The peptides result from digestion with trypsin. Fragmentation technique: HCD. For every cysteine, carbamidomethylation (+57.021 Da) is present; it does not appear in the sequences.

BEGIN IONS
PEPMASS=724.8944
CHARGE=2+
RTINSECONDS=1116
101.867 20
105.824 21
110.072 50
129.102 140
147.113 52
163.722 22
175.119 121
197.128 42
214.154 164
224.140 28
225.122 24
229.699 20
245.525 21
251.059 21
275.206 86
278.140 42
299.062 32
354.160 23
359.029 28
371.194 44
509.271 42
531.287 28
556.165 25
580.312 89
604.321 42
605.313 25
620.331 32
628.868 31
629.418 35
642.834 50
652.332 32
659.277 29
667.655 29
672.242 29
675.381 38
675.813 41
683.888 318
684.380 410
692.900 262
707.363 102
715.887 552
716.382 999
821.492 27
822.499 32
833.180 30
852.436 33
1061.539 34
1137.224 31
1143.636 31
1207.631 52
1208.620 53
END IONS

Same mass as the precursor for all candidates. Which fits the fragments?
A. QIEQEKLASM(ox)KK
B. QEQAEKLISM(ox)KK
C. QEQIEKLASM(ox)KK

Option A, QIEQEKLASM(ox)KK. Ion matches (b and y): 8 for A, 3 for B and 5 for C.

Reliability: 0.99
Ions assigned: {"129.102": "y1-H2O", "147.113": "y1", "214.154": "a2", "224.140": "b2-H2O", "225.122": "b2-NH3", "275.206": "y2", "354.160": "b3-NH3", "371.194": "b3", "509.271": "y4", "531.287": "y9-NH3++", "580.312": "y5", "604.321": "y10++", "642.834": "b11-H2O++", "675.381": "y6-H2O", "715.887": "precursor-H2O++", "716.382": "precursor-NH3++", "821.492": "y7", "852.436": "b7-NH3", "1143.636": "y10-CH4SO", "1207.631": "y10"}